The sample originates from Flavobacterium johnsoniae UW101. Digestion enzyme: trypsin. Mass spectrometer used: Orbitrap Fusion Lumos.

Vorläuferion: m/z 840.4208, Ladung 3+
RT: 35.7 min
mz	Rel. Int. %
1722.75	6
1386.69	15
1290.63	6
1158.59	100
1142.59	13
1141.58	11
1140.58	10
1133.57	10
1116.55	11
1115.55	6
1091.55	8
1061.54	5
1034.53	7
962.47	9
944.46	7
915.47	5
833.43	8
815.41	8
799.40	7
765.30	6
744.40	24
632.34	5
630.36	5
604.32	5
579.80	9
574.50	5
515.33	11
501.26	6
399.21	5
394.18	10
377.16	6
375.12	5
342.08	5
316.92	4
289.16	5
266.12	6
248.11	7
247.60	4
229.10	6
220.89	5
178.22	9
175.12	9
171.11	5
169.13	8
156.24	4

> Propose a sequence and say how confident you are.
QHQPLAGTVSNPMPVW[+31.9898]NDIINR
Est. probability: 90%

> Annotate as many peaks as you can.
y1	175.12
int. PM	229.10
b2-H2O	248.11
b2	266.12
y2	289.16
b3-NH3	377.16
b3	394.18
b10-H2O 2+	501.26
y4	515.33
y9 2+	579.80
b5	604.32
y5	630.36
y6	744.40
b8-H2O	815.41
b8	833.43
b9-NH3	915.47
y7-H2O	944.46
y7	962.47
y8	1061.54
b11-H2O	1115.55
b11-NH3	1116.55
b11	1133.57
y9-H2O	1140.58
y9-NH3	1141.58
y9-NH3 13C	1142.59
y9	1158.59
y11	1386.69